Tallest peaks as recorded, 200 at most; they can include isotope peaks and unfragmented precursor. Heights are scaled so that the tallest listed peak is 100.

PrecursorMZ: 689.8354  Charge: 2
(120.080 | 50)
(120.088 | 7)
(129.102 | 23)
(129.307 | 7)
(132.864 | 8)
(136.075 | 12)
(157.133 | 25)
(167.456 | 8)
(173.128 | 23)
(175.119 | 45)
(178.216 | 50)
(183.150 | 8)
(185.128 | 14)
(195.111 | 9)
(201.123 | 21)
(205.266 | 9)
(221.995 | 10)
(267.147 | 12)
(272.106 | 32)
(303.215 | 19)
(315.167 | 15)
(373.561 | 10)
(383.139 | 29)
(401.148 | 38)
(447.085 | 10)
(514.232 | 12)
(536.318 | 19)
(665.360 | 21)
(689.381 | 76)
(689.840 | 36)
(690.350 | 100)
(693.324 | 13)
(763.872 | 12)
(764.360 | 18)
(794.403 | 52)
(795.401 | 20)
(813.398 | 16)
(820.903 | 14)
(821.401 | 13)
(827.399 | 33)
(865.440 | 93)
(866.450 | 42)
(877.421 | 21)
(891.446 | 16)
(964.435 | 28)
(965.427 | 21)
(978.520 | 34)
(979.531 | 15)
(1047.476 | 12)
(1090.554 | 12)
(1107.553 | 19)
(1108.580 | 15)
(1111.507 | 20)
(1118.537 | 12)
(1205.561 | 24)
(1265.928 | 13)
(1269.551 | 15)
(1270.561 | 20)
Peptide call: C[+39.9949]KEIAEELFTR - favoured, 75%
Precursor neutral mass: 1377.656 Da
Ion assignments: {"120.080": "imm(F)", "157.133": "internal IA-CO", "175.119": "y1", "185.128": "internal IA", "272.106": "b2", "383.139": "b3-H2O", "401.148": "b3", "514.232": "b4", "536.318": "y4", "665.360": "y5", "689.840": "parent^2", "794.403": "y6", "795.401": "y6 M+1", "865.440": "y7", "866.450": "y7 M+1", "978.520": "y8", "979.531": "y8 M+1"}

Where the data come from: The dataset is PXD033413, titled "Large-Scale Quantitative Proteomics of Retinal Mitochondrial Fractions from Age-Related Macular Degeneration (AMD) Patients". Taxon: Homo sapiens. Conditions of this sample: material: retinal pigment epithelium, organelle-enriched fraction; clinical group: early AMD (Minnesota Grading System stage 2). Peptides were produced with trypsin as the protease. The mass spectrometer used for acquisition was Orbitrap Fusion Lumos.